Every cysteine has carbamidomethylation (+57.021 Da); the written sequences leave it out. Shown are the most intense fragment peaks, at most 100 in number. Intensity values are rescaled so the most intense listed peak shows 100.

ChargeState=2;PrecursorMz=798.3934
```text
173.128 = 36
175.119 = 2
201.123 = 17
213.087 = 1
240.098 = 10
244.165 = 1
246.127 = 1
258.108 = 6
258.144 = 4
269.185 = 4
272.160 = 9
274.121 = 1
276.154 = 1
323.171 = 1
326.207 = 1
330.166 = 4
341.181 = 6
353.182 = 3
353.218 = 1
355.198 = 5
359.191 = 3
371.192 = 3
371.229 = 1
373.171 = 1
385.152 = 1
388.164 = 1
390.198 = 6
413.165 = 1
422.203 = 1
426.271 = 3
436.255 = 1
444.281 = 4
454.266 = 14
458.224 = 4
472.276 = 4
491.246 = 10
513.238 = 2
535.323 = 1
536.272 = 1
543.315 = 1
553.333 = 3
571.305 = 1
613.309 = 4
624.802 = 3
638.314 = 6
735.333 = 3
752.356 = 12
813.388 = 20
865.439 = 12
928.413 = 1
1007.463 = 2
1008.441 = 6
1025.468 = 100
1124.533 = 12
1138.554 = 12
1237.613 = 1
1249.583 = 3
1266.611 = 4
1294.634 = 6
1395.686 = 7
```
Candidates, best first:
1. SLEQLCINFTNEK (near certain)
PTMs: only the fixed ones | Mass error: +3.8 ppm | Cleavages seen: 10 of 12 | Cleavage: one end was not made by the enzyme
Annotation:
* 1025.468 = y8
* 173.128 = a2
* 201.123 = b2
* 1138.554 = y9
* 752.356 = y6
* 865.439 = y7
* 240.098 = int. EQ-H2O
* 491.246 = y4
* 638.314 = y5
* 390.198 = y3
* 258.108 = int. EQ
* 1008.441 = y8-NH3
* 1266.611 = y10
* 330.166 = b3
* 258.144 = y2-H2O
* 458.224 = b4
* 624.802 = y10-H2O++
* 735.333 = y6-NH3
* 371.192 = int. LEQ
* 1249.583 = y10-NH3
* 353.182 = int. LEQ-H2O
* 1007.463 = y8-H2O
* 513.238 = y8++
* 276.154 = y2
* 246.127 = int. LC-CO
* 373.171 = y3-NH3
* 388.164 = int. CIN
* 571.305 = b5
* 274.121 = int. LC
* 543.315 = a5

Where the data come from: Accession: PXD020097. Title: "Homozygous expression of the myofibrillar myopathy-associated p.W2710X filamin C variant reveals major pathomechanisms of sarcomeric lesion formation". Species: Mus musculus. Recorded for this sample: material: soleus muscle fiber sarcoplasm, laser-microdissected; extract: tryptic digest. Proteins were digested with trypsin. MS instrument: Q Exactive.